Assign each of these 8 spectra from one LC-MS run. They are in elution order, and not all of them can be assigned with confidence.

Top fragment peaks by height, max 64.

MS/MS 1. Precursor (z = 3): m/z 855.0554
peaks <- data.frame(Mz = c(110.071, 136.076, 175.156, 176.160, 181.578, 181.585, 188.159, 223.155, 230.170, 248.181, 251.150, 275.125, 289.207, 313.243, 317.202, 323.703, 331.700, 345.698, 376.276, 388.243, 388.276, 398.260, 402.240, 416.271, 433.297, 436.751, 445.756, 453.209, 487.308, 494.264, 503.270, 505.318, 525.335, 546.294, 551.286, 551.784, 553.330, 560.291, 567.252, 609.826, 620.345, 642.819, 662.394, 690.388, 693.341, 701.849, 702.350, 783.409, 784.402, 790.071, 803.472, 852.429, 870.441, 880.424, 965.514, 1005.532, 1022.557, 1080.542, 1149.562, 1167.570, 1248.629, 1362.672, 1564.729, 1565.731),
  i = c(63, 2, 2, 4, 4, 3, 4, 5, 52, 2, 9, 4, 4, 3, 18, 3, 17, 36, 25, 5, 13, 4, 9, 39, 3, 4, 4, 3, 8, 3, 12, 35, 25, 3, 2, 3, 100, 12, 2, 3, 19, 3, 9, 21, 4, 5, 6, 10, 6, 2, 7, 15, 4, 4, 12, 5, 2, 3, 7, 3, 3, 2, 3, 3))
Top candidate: (tmt)-SVHHLSDNVS(ph)DLS(ph)YDEK(tmt)
Match confidence: 98%
Calculated mass: 2562.1446 Da
Bond coverage: 13 of 16
Protein: Calcium-dependent protein kinase 7 (PF3D7_1123100, Q8IID2)
Neutral mass: 2562.144 Da
Fragment matches:
* 110.071 = imm. H
* 136.076 = imm. Y
* 223.155 = int HL-CO
* 230.170 = intact tag
* 251.150 = int HL
* 275.125 = int HH
* 289.207 = a1
* 317.202 = b1
* 345.698 = b4++
* 376.276 = y1
* 388.276 = a2
* 398.260 = b2-H2O
* 402.240 = b5++
* 416.271 = b2
* 436.751 = b6-H2O++
* 445.756 = b6++
* 453.209 = int HLSD
* 487.308 = y2-H2O
* 494.264 = b7-H2O++
* 503.270 = b7++
* 505.318 = y2
* 525.335 = a3
* 551.286 = b8-H2O++
* 551.784 = b8-H2O++ M+1
* 553.330 = b3
* 560.291 = b8++
* 609.826 = b9++
* 620.345 = y3
* 662.394 = a4
* 690.388 = b4
* 701.849 = b11-H3PO4++
* 702.350 = b11-H3PO4++ M+1
* 783.409 = y4
* 803.472 = b5
* 852.429 = y5-H3PO4
* 965.514 = y6-H3PO4
* 1005.532 = b7
* 1080.542 = y7-H3PO4

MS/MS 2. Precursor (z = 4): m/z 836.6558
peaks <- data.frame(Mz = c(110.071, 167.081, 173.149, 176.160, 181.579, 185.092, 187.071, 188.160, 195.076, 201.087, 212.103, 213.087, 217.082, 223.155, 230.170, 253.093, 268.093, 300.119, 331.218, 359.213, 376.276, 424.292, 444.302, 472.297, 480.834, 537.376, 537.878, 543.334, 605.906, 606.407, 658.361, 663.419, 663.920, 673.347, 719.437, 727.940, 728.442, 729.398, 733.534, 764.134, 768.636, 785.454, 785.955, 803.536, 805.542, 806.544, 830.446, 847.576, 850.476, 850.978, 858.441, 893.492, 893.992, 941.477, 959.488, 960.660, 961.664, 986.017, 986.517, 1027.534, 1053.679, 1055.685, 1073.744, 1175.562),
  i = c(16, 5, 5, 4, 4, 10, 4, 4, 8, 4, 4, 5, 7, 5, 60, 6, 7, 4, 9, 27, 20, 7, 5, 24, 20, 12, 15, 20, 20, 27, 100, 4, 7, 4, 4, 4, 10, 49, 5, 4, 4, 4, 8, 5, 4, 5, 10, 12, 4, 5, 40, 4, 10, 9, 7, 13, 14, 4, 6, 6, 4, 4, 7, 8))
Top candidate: (tmt)-ELADAETTDTS(ph)DSEDEDHIINK(tmt)K(tmt)
Match confidence: 55%
Competing matches: (tmt)-ELADAETTDT(ph)SDSEDEDHIINK(tmt)K(tmt) (30%); (tmt)-ELADAETTDTSDS(ph)EDEDHIINK(tmt)K(tmt) (10%)
Protein: Sporozoite and liver stage tryptophan-rich protein, putative (PF3D7_0830500, Q8IBD1)
Neutral mass: 3342.594 Da
Fragment matches (best match):
* 110.071 = imm. H
* 187.071 = int AD
* 201.087 = int AE
* 217.082 = int TD
* 230.170 = intact tag
* 253.093 = int DH
* 331.218 = a1
* 359.213 = b1
* 376.276 = y1
* 424.292 = y3++
* 444.302 = a2
* 472.297 = b2
* 480.834 = y4++
* 537.376 = y5++
* 537.878 = y5++ M+1
* 543.334 = b3
* 605.906 = y6++
* 606.407 = y6++ M+1
* 658.361 = b4
* 663.419 = y7++
* 727.940 = y8++
* 729.398 = b5
* 733.534 = y2
* 785.454 = y9++
* 830.446 = a6
* 847.576 = y3
* 858.441 = b6
* 893.492 = y11++
* 941.477 = b7-H2O
* 959.488 = b7
* 960.660 = y4
* 961.664 = y4 M+1
* 1073.744 = y5
* 1175.562 = b9

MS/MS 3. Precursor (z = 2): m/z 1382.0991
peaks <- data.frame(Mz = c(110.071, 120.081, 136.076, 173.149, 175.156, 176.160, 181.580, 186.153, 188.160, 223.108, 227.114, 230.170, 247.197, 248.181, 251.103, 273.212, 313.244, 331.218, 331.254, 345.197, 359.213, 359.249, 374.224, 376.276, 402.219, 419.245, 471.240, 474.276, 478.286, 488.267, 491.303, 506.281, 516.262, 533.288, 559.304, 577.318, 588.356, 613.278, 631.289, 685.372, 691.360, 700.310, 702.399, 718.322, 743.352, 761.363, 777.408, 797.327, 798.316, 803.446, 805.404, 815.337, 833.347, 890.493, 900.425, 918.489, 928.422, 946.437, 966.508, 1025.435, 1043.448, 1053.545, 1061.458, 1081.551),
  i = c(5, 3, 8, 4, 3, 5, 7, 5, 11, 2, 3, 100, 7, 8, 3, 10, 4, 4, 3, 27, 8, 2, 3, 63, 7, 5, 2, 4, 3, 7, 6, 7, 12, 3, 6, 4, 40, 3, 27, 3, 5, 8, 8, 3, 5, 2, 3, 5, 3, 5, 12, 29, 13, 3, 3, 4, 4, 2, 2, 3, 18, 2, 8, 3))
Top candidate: (tmt)-EFANNIYSS(ph)PSPVLSS(ph)SHTEHA
Match confidence: 10%
Competing matches: (tmt)-EFANNIYSS(ph)PSPVLSSS(ph)HTEHA (5%); (tmt)-EFANNIYSS(ph)PSPVLSSSHT(ph)EHA (5%); (tmt)-EFANNIYSS(ph)PSPVLS(ph)SSHTEHA (5%)
Neutral mass: 2762.184 Da
Fragment matches (best match):
* 110.071 = imm. H
* 120.081 = imm. F
* 136.076 = imm. Y
* 227.114 = y2
* 230.170 = intact tag
* 331.218 = a1
* 359.213 = b1
* 478.286 = a2
* 488.267 = b2-H2O
* 506.281 = b2
* 559.304 = b3-H2O
* 577.318 = b3
* 691.360 = b4
* 777.408 = a5
* 798.316 = y14++
* 805.404 = b5
* 890.493 = a6
* 918.489 = b6
* 1081.551 = b7

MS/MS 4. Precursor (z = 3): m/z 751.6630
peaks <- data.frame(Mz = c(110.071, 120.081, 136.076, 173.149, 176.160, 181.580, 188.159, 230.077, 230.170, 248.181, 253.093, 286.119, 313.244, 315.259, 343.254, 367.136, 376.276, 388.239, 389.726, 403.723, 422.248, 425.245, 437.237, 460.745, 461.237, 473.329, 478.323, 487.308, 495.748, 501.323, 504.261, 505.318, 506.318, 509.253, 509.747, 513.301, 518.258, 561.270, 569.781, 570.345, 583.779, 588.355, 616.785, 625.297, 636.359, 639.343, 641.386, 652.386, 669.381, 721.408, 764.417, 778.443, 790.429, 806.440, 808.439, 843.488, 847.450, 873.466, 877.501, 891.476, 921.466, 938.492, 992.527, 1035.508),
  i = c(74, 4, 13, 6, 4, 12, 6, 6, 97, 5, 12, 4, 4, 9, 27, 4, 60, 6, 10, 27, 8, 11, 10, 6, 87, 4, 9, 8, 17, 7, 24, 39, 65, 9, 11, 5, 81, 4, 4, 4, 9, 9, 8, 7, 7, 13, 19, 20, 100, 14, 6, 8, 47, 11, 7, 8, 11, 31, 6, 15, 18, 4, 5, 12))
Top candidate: (tmt)-LYYHDNMT(ph)SS(ph)FEK(tmt)
Match confidence: 85%
Competing matches: (tmt)-LYYHDNMT(ph)S(ph)SFEK(tmt) (15%)
Calculated mass: 2251.9668 Da
Bond coverage: 10 of 12
Protein: Chorein N-terminal domain-containing protein (PF3D7_0522400, C0H4F8)
Neutral mass: 2251.967 Da
Fragment matches (best match):
* 110.071 = imm. H
* 120.081 = imm. F
* 136.076 = imm. Y
* 230.077 = int DN
* 230.170 = intact tag
* 253.093 = int HD
* 315.259 = a1
* 343.254 = b1
* 367.136 = int HDN
* 376.276 = y1
* 403.723 = b4++
* 461.237 = b5++
* 478.323 = a2
* 487.308 = y2-H2O
* 505.318 = y2
* 506.318 = b2
* 509.253 = b6-H2O++
* 509.747 = b6-NH3++
* 518.258 = b6++
* 583.779 = b7++
* 625.297 = b8-H3PO4++
* 641.386 = a3
* 652.386 = y3
* 669.381 = b3
* 721.408 = y4-H3PO4
* 778.443 = a4
* 806.440 = b4
* 808.439 = y5-H3PO4
* 921.466 = b5
* 1035.508 = b6

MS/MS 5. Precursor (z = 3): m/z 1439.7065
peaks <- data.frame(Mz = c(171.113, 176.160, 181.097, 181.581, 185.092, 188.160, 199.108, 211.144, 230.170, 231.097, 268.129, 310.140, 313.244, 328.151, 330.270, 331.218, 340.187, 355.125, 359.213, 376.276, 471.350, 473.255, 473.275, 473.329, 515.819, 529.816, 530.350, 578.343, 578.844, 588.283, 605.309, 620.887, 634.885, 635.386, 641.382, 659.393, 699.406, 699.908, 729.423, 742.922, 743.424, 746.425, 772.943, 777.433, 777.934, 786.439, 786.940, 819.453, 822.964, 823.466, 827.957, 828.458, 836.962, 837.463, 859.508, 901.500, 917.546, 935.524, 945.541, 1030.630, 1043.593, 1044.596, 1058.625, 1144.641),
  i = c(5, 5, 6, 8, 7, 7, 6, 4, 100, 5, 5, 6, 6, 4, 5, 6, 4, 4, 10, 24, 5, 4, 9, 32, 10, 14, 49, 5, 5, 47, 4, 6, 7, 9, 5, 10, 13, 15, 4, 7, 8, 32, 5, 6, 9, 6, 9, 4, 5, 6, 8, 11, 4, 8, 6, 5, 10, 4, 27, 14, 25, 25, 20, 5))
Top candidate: (tmt)-ENDK(tmt)LPLESSTITS(ph)PTESGSSDTEETPSISEGPK(tmt)
Match confidence: 30%
Competing matches: (tmt)-ENDK(tmt)LPLESS(ph)TITSPTESGSSDTEETPSISEGPK(tmt) (15%); (tmt)-ENDK(tmt)LPLESSTITSPTESGSS(ph)DTEETPSISEGPK(tmt) (10%); (tmt)-ENDK(tmt)LPLESST(ph)ITSPTESGSSDTEETPSISEGPK(tmt) (10%)
Neutral mass: 4316.098 Da
Fragment matches (best match):
* 171.113 = int PT-CO
* 181.097 = int PT-H2O
* 185.092 = int PS
* 199.108 = int PT
* 211.144 = int LP
* 230.170 = intact tag
* 231.097 = int TE
* 310.140 = int PTE-H2O
* 328.151 = int PTE
* 331.218 = a1
* 340.187 = int PLE
* 359.213 = b1
* 376.276 = y1
* 471.350 = int K(tmt)L
* 473.255 = b2
* 473.275 = b4++
* 473.329 = y2
* 529.816 = b5++
* 530.350 = y3
* 578.343 = b6++
* 578.844 = b6++ M+1
* 588.283 = b3
* 634.885 = b7++
* 635.386 = b7++ M+1
* 641.382 = y4-H2O
* 659.393 = y4
* 699.406 = b8++
* 699.908 = b8++ M+1
* 742.922 = b9++
* 743.424 = b9++ M+1
* 746.425 = y5
* 777.433 = b10-H2O++
* 777.934 = b10-H2O++ M+1
* 786.439 = b10++
* 786.940 = b10++ M+1
* 827.957 = b11-H2O++
* 828.458 = b11-H2O++ M+1
* 836.962 = b11++
* 837.463 = b11++ M+1
* 859.508 = y6
* 917.546 = a4
* 945.541 = b4
* 1030.630 = a5
* 1043.593 = y8
* 1044.596 = y8 M+1
* 1058.625 = b5
* 1144.641 = y9

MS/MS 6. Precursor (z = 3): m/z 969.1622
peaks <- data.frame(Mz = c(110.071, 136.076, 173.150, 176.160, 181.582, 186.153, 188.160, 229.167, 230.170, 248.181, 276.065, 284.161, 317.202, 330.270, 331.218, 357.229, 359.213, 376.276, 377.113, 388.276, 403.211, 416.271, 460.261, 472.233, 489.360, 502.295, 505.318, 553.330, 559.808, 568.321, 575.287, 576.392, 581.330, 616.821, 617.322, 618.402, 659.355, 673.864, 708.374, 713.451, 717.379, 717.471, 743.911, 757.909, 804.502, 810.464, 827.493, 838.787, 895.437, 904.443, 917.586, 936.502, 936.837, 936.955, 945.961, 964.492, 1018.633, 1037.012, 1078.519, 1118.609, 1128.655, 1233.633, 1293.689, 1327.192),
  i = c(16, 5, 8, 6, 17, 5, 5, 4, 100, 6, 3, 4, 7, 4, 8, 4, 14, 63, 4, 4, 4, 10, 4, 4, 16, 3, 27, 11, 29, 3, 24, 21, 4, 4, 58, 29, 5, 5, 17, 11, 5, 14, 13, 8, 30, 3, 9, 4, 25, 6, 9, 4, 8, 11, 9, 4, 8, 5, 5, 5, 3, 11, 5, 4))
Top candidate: (tmt)-ETDK(tmt)ADDIS(ph)VC(cam)DTISVIEK(tmt)
Match confidence: 99%
Calculated mass: 2904.4648 Da
Bond coverage: 15 of 18
Protein: Polyadenylate-binding protein-interacting protein 1, putative (PF3D7_1107300, Q8IIS9)
Neutral mass: 2904.465 Da
Fragment matches:
* 230.170 = intact tag
* 276.065 = int C(cam)D
* 331.218 = a1
* 359.213 = b1
* 376.276 = y1
* 377.113 = int C(cam)DT
* 460.261 = b2
* 502.295 = b5++
* 505.318 = y2
* 559.808 = b6++
* 575.287 = b3
* 617.322 = b7++
* 618.402 = y3
* 659.355 = int DK(tmt)AD
* 673.864 = b8++
* 708.374 = b9-H3PO4++
* 717.471 = y4
* 757.909 = b10-H3PO4++
* 804.502 = y5
* 895.437 = b12-H3PO4++
* 917.586 = y6
* 936.502 = precursor-H3PO4+++
* 936.837 = precursor-H3PO4+++ M+1
* 945.961 = b13-H3PO4++
* 1018.633 = y7
* 1118.609 = b6
* 1233.633 = b7
* 1293.689 = y9

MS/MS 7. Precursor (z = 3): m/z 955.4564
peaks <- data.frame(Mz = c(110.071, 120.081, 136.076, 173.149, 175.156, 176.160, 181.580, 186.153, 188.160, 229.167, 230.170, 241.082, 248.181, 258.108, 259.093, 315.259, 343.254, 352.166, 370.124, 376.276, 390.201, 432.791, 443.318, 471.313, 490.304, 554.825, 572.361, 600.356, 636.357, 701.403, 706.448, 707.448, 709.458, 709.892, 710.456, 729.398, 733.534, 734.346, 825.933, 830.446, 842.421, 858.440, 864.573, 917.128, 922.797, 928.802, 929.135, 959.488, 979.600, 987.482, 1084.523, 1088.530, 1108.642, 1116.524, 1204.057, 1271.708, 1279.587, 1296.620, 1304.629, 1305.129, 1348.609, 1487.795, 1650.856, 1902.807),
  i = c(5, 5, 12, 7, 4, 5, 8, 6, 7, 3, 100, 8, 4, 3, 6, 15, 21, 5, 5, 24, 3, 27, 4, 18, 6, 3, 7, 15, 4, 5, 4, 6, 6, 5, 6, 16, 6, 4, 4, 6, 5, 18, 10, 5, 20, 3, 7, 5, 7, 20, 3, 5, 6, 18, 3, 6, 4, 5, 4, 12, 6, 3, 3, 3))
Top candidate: (tmt)-LQEEEEEYS(ph)FYEDMK(tmt)K(tmt)
Match confidence: 99%
Calculated mass: 2863.3483 Da
Bond coverage: 15 of 15
Protein: TFIIS central domain-containing protein, putative (PF3D7_1127800, Q8II85)
Neutral mass: 2863.347 Da
Fragment matches:
* 120.081 = imm. F
* 136.076 = imm. Y
* 230.170 = intact tag
* 241.082 = int EE-H2O
* 258.108 = int QE
* 259.093 = int EE
* 315.259 = a1
* 343.254 = b1
* 376.276 = y1
* 432.791 = y3++
* 443.318 = a2
* 471.313 = b2
* 490.304 = y4++
* 554.825 = y5++
* 572.361 = a3
* 600.356 = b3
* 636.357 = y6++
* 701.403 = a4
* 709.892 = y7++
* 729.398 = b4
* 733.534 = y2
* 825.933 = y9-H3PO4++
* 830.446 = a5
* 858.440 = b5
* 864.573 = y3
* 922.797 = precursor-H3PO4+++
* 959.488 = a6
* 979.600 = y4
* 987.482 = b6
* 1088.530 = a7
* 1108.642 = y5
* 1116.524 = b7
* 1271.708 = y6
* 1279.587 = b8
* 1348.609 = b9-H3PO4
* 1487.795 = y8-H3PO4
* 1650.856 = y9-H3PO4
* 1902.807 = b13-H3PO4

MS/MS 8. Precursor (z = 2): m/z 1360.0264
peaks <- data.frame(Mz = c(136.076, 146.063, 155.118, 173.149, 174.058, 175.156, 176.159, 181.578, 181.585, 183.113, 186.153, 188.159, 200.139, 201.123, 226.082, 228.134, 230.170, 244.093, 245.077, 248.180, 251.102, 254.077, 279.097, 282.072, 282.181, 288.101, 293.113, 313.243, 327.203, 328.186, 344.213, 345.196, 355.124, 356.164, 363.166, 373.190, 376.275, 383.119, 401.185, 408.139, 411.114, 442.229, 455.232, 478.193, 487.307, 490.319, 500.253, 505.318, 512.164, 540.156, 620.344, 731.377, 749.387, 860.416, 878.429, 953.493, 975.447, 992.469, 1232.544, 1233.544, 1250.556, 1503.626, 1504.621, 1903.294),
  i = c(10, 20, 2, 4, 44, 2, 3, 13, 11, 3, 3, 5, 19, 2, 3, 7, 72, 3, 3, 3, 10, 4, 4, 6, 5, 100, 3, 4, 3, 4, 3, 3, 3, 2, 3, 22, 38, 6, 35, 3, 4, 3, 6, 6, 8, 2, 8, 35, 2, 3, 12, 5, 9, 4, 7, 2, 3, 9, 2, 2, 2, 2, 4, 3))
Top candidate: (ac)-MNLVDYEIS(ph)S(ph)DEENEEDEK(tmt)
Match confidence: 60%
Competing matches: (ac)-MNLVDY(ph)EISS(ph)DEENEEDEK(tmt) (20%); (ac)-MNLVDY(ph)EIS(ph)SDEENEEDEK(tmt) (20%)
Protein: HCNGP-like protein (PF3D7_0502100, Q8I479)
Neutral mass: 2718.038 Da
Fragment matches (best match):
* 136.076 = imm. Y
* 146.063 = a1
* 174.058 = b1
* 200.139 = int NL-CO
* 226.082 = int EN-H2O
* 228.134 = int NL
* 230.170 = intact tag
* 244.093 = int EN
* 245.077 = int DE
* 251.102 = int DY-CO
* 279.097 = int DY
* 288.101 = b2
* 293.113 = int YE
* 327.203 = int NLV
* 328.186 = int LVD
* 373.190 = a3
* 376.275 = y1
* 401.185 = b3
* 408.139 = int DYE
* 442.229 = int NLVD
* 487.307 = y2-H2O
* 500.253 = b4
* 505.318 = y2
* 620.344 = y3
* 731.377 = y4-H2O
* 749.387 = y4
* 860.416 = y5-H2O
* 878.429 = y5
* 975.447 = y6-NH3
* 992.469 = y6
* 1232.544 = y8-H2O
* 1233.544 = y8-H2O M+1
* 1250.556 = y8

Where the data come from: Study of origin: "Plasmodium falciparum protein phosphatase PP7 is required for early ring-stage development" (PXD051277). Source species: Plasmodium falciparum 3D7. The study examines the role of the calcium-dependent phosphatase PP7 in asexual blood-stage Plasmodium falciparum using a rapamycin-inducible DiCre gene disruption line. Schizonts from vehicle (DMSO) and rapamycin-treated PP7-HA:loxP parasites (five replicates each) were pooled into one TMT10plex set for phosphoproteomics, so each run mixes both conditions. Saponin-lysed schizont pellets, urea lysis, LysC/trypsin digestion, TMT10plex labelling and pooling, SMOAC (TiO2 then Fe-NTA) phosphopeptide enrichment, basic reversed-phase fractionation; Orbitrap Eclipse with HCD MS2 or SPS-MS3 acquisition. Conditions of this sample: strain: 3D7 DiCre PP7-HA:loxP; material: schizonts (saponin-lysed parasite pellet); medium: RPMI 1640 with Albumax II in human erythrocytes; extract: SMOAC phosphopeptide enrichment, basic reversed-phase fractionation; tmt channels: vehicle (DMSO) vs rapamycin-induced PP7 disruption, 5 each; fraction: fraction 4. The peptides result from digestion with trypsin. For these measurements the instrument was Orbitrap Eclipse and fragmentation was done by HCD.